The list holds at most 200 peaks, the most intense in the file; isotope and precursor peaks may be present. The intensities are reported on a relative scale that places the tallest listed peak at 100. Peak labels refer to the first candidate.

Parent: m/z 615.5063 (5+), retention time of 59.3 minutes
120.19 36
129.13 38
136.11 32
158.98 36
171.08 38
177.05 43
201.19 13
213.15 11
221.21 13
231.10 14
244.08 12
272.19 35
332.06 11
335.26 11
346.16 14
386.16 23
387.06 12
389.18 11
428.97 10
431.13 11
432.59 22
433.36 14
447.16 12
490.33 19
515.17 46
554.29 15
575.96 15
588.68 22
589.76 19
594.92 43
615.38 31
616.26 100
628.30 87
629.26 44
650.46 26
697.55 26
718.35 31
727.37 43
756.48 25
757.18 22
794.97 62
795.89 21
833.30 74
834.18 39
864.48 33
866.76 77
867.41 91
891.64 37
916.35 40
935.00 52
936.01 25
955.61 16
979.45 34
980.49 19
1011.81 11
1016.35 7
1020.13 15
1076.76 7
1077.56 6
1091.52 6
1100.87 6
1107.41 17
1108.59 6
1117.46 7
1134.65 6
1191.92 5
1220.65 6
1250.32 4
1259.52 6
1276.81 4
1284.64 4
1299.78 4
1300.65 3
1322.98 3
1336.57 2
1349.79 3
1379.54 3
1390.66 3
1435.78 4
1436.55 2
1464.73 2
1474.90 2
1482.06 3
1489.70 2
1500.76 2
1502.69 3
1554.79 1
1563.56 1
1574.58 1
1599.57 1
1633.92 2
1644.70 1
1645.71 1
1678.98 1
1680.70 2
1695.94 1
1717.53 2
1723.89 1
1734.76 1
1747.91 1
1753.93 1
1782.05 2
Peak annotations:
- 120.19: imm. F
- 136.11: imm. Y
- 171.08: b2+
- 244.08: a3+
- 272.19: y2+
- 386.16: y3+
- 432.59: y7++
- 490.33: y8++
- 515.17: y4+
- 554.29: y9++
- 594.92: y14+++
- 628.30: y5+
- 629.26: y5+ M+1
- 718.35: y17+++
- 727.37: y6+
- 756.48: y18+++
- 794.97: y19+++
- 833.30: y20+++
- 864.48: y7+
- 866.76: y21+++
- 891.64: y14++
- 935.00: y23+++ or b24+++
- 955.61: y15++
- 979.45: y8+
- 980.49: y8+ M+1
- 1020.13: y16++
- 1076.76: y17++
- 1107.41: y9+
- 1108.59: y9+ M+1
- 1220.65: y10+
- 1299.78: y21++
- 1349.79: y11-H2O+
- 1782.05: y14+
Interpretation: IGTGFTDDDLEKHYNFLKDHVIENPR [very high, 99%]
Modified residues: none | Chemical formula: C137H205N37O44 | Precursor mass error: +0.3 ppm | Matched intensity: 54% | Cleavages seen: 18 of 25 | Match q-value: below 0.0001 | Observed mass: 3072.495 Da | Residues whose order the peaks leave open: I1-G2, T3-F5, H13-F16, P25-R26

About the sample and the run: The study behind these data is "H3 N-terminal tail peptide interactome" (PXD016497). The sample was prepared from Xenopus laevis. Sample details: material: egg extract; extract: biotinylated H3.3 N-terminal tail peptide pull-down, streptavidin beads. The peptides come from proteins digested with trypsin. Measured on Orbitrap Fusion (HCD). The fragment scans are low resolution (about ±0.5 m/z).